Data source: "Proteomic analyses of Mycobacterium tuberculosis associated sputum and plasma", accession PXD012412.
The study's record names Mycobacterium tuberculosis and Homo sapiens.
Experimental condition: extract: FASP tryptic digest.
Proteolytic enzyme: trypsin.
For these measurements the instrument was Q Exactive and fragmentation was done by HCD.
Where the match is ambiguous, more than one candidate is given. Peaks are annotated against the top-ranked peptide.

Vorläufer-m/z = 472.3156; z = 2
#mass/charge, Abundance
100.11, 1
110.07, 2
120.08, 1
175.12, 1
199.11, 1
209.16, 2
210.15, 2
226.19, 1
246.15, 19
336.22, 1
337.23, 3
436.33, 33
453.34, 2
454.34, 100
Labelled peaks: y1 +R 175.12
Peptide: TLLISKIR, speculative, 30%